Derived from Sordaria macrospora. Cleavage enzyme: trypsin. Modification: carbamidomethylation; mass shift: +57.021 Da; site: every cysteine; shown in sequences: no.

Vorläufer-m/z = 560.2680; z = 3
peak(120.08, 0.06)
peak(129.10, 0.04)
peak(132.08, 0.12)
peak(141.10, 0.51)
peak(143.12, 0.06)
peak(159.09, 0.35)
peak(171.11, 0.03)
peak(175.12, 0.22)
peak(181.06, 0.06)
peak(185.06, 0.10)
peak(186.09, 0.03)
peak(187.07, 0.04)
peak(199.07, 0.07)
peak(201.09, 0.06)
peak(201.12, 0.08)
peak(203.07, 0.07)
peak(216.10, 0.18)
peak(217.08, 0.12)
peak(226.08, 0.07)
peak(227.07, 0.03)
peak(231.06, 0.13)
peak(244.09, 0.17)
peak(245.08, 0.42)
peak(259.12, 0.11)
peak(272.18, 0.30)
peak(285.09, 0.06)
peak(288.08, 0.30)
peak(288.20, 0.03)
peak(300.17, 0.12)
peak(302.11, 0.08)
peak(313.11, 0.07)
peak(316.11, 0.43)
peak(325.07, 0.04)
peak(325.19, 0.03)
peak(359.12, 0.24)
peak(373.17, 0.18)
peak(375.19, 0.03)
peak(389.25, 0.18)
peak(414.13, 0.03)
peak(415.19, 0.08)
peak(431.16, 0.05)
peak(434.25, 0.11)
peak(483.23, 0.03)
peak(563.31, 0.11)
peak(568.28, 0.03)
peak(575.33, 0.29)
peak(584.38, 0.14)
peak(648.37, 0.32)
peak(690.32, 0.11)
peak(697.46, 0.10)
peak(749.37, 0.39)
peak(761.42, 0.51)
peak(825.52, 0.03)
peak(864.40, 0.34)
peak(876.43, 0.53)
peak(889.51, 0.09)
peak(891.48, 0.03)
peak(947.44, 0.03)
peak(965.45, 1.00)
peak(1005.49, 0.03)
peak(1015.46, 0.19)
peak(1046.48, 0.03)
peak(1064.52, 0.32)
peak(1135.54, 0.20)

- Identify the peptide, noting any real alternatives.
  LWDEAVTDWEMKR
Reliability: 0.99

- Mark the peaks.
  965.45 → y7+
316.11 → internal-DEA
749.37 → y5+
159.09 → imm W
864.40 → y6+
1064.52 → y8+
272.18 → a2+
175.12 → y1+
1135.54 → y9+
300.17 → b2+
434.25 → y3+
563.31 → y4+
690.32 → y11++
431.16 → internal-WDE
375.19 → y5++
947.44 → y7-H2O+
568.28 → y9++
483.23 → y7++

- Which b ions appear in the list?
  b2.

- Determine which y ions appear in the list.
  y1, y3, y4, y5, y6, y7, y8, y9 and y11.